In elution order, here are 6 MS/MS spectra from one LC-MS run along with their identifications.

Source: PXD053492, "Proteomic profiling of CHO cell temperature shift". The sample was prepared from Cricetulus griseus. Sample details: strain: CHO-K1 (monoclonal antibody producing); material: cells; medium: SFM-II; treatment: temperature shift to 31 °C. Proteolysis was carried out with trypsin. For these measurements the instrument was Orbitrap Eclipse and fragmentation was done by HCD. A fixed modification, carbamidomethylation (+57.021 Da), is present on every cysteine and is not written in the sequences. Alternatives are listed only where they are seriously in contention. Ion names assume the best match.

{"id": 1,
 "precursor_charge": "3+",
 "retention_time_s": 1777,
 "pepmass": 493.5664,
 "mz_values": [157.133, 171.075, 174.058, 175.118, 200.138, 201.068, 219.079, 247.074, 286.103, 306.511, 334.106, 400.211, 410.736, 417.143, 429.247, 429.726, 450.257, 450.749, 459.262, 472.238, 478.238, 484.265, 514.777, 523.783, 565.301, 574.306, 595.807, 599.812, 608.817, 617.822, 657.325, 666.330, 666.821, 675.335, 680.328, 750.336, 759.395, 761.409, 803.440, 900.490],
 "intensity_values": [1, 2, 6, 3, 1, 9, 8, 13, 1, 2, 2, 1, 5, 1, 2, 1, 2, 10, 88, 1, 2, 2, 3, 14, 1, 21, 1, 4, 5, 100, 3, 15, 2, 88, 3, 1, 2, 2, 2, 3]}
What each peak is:
m/z 175.118: y1 +R
m/z 803.440: y6
m/z 900.490: y7 +P
m/z 450.749: y7^2+
m/z 666.330: y12^2+
m/z 219.079: b2 +M(ox)A
m/z 334.106: b3 +D
m/z 657.325: y12-H2O^2+
m/z 201.068: b2-H2O
m/z 417.143: b4-H2O
m/z 472.238: p-CH4SO^3+
Top candidate: M(ox)ADTGSPGMQRRR
P(correct): 90%
Monoisotopic mass: 1477.6878 Da; Error: -7.1 ppm; Order taken from the database: T4-S6, G8-R12

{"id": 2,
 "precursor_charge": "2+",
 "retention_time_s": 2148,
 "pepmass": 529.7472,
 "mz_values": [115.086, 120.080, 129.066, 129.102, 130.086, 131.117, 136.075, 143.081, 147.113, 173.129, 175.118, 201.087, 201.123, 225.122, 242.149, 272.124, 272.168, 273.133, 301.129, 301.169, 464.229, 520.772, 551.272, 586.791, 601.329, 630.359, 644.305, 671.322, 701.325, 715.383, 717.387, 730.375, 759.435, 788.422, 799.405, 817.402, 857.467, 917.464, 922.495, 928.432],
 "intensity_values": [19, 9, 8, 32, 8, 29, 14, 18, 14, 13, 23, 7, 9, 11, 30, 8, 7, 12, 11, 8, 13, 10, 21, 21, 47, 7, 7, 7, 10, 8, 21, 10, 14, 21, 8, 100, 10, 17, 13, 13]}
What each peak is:
m/z 175.118: y1 +R
m/z 272.168: y2 +P
m/z 671.322: y6
Top candidate: CNLACAPPR
P(correct): 90%
Monoisotopic mass: 1057.4797 Da; Error: +0.1 ppm; Order taken from the database: C1-L3, A4-P7

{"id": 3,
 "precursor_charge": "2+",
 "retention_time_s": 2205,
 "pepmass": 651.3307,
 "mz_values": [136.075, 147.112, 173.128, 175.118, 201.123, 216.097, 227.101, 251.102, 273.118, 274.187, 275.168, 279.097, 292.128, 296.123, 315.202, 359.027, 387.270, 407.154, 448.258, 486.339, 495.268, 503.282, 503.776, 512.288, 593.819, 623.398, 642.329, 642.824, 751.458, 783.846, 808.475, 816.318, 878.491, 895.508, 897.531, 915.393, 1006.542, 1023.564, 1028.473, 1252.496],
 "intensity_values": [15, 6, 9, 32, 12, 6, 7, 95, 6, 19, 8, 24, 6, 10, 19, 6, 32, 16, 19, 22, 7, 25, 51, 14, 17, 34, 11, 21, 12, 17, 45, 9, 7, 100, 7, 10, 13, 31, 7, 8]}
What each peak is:
m/z 175.118: y1 +R
m/z 274.187: y2 +V
m/z 387.270: y3 +I
m/z 486.339: y4 +V
m/z 623.398: y5 +H
m/z 751.458: y6 +Q
m/z 808.475: y7 +G
m/z 895.508: y8 +S
m/z 448.258: y8^2+
m/z 1023.564: y9 +Q
m/z 512.288: y9^2+
m/z 593.819: y10^2+ +Y
m/z 279.097: b2 +DY
m/z 407.154: b3 +Q
m/z 816.318: b7
m/z 915.393: b8 +V
m/z 1028.473: b9 +I
m/z 878.491: y8-NH3
m/z 1006.542: y9-NH3
m/z 503.282: y9-H2O^2+
m/z 503.776: y9-NH3^2+
m/z 251.102: a2
m/z 642.329: p-H2O^2+
m/z 642.824: p-NH3^2+
m/z 216.097: internal QS
m/z 273.118: internal QSG
m/z 292.128: internal YQ
m/z 136.075: imm Y
Top candidate: DYQSGQHVIVR
P(correct): 99%
Monoisotopic mass: 1300.6524 Da; Error: -4.3 ppm; Order taken from the database: none

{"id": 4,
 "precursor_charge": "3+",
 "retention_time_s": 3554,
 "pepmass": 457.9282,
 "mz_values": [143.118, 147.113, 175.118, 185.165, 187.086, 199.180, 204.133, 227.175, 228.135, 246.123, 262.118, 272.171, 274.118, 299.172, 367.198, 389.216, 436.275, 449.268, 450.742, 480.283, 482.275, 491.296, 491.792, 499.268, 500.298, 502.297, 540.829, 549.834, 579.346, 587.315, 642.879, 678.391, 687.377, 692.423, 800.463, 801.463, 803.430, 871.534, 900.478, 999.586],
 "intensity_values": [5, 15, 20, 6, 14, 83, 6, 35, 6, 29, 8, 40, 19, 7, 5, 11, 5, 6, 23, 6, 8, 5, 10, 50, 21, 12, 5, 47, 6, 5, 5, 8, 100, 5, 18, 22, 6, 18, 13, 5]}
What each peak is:
m/z 147.113: y1 +K
m/z 871.534: y8
m/z 436.275: y8^2+
m/z 999.586: y9 +Q
m/z 500.298: y9^2+
m/z 549.834: y10^2+ +V
m/z 642.879: y11^2+ +W
m/z 274.118: b2 +SW
m/z 491.296: y9-H2O^2+
m/z 491.792: y9-NH3^2+
m/z 540.829: y10-H2O^2+
m/z 246.123: a2
Top candidate: SWVQTLRPVSAK
P(correct): 90%
Monoisotopic mass: 1370.7670 Da; Error: -3.1 ppm; Order taken from the database: T5-A11

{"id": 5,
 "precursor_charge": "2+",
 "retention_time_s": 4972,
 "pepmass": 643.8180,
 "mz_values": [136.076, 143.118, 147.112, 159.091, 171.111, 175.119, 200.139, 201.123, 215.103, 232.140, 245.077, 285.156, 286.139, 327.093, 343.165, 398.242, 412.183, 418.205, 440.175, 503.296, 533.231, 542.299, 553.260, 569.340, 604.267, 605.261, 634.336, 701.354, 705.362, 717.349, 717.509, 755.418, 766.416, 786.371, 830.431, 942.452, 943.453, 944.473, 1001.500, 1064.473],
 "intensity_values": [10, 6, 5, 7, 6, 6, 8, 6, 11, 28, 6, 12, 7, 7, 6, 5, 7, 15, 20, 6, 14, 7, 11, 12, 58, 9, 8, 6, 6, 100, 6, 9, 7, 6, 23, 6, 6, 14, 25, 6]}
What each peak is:
m/z 175.119: y1 +R
m/z 232.140: y2 +G
m/z 418.205: y4 +AD
m/z 533.231: y5 +D
m/z 604.267: y6 +A
m/z 717.349: y7 +L
m/z 830.431: y8 +I
m/z 944.473: y9 +N
m/z 1001.500: y10 +G
m/z 286.139: b3 +GDL
m/z 343.165: b4 +G
m/z 440.175: b5-NH3
m/z 553.260: b6-NH3
m/z 143.118: internal LG-CO
m/z 171.111: internal LG
m/z 285.156: internal LGN
m/z 398.242: internal LGNI
Top candidate: GDLGNILADADGR
P(correct): 99%
Monoisotopic mass: 1285.6262 Da; Error: -3.7 ppm; Order taken from the database: G1-L3, A10-D11

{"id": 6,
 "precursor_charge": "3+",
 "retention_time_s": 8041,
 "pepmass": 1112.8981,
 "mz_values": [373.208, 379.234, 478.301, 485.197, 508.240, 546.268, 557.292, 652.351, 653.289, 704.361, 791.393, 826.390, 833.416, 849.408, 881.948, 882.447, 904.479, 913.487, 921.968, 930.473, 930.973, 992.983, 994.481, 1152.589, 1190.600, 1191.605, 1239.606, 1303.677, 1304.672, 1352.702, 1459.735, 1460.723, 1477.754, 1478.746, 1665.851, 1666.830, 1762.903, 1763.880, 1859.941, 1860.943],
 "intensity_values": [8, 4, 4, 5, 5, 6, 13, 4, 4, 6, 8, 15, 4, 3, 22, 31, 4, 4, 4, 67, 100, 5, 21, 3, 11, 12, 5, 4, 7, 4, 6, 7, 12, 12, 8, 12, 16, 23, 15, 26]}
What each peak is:
m/z 373.208: y3 +PEK
m/z 557.292: y5 +PS
m/z 704.361: y6 +F
m/z 791.393: y7 +S
m/z 904.479: y8 +L
m/z 1152.589: y10 +TF
m/z 1239.606: y11 +S
m/z 1352.702: y12 +L
m/z 1665.851: y15 +PTD
m/z 833.416: y15^2+
m/z 1762.903: y16 +P
m/z 881.948: y16^2+
m/z 1859.941: y17 +P
m/z 930.473: y17^2+
m/z 826.390: b8
m/z 994.481: b10 +PA
m/z 1190.600: b12 +PV
m/z 1303.677: b13 +L
m/z 1477.754: b15 +SS
m/z 921.968: y17-NH3^2+
m/z 1459.735: b15-H2O
m/z 1460.723: b15-NH3
m/z 478.301: internal PAPVL
m/z 485.197: internal PNSGE
m/z 508.240: internal PPPTD
m/z 882.447: y16^2+ 13C
m/z 930.973: y17^2+ 13C
m/z 1191.605: b12 13C
m/z 1304.672: b13 13C
m/z 1478.746: b15 13C
m/z 1860.943: y17 13C
Top candidate: ILDPNSGEPAPVLSSPPPTDLSTFLSFPSPEK
P(correct): 90%
Monoisotopic mass: 3335.6813 Da; Error: -2.6 ppm; Order taken from the database: I1-E8, P9-A10, P11-V12, P18-D20, T23-F24, P28-S29, P30-K32